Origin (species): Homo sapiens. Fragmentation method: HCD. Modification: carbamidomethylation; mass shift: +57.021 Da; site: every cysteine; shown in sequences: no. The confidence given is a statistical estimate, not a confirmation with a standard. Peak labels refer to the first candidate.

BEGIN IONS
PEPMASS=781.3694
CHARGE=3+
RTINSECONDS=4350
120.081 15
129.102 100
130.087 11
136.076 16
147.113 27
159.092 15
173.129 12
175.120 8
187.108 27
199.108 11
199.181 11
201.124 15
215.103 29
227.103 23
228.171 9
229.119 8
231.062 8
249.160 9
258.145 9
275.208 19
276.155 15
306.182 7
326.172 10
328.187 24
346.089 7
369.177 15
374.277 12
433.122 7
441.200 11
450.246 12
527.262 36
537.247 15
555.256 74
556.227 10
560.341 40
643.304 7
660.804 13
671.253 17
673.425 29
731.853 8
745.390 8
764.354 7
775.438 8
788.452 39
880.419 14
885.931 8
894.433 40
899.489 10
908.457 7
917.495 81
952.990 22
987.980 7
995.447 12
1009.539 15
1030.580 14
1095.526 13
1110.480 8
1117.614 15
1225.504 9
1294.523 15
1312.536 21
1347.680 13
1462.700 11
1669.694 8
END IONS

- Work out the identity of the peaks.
    147.113 y1
  275.208 y2
  374.277 y3
  560.341 y5
  673.425 y6
  788.452 y7
  917.495 y8
  1030.580 y9
  1117.614 y10
  1462.700 y13
  731.853 y13^2
  894.433 y16^2
  369.177 b3
  555.256 b4
  880.419 b7
  995.447 b8
  1110.480 b9
  1225.504 b10
  1312.536 b11
  1669.694 b14
  129.102 y1-H2O
  130.087 y1-NH3
  899.489 y8-H2O
  450.246 y8-H2O^2
  537.247 b4-H2O
  1294.523 b11-H2O
  527.262 a4
  173.129 SI-CO internal
  187.108 VD-CO internal
  199.108 PE-CO internal
  201.124 SI internal
  215.103 VD internal
  227.103 PE internal
  228.171 VK internal
  229.119 EV internal
  231.062 DD internal
  258.145 EK internal
  326.172 PEV internal
  346.089 DDD internal
  433.122 DDDS internal
  441.200 PEVD internal
  556.227 PEVDD internal
  671.253 PEVDDD internal
  159.092 Imm-W

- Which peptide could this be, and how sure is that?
  [Gln->pyro-Glu]-QEKWPEVDDDSIEDLGEVKK - 99%

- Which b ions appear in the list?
  b3, b4, b7, b8, b9, b10, b11 and b14.

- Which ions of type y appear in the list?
  y1, y2, y3, y5, y6, y7, y8, y9, y10, y13 and y16.

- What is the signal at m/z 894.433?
  m/z 894.433 is y16^2: the last 16 residues (PEVDDDSIEDLGEVKK), charge 2+.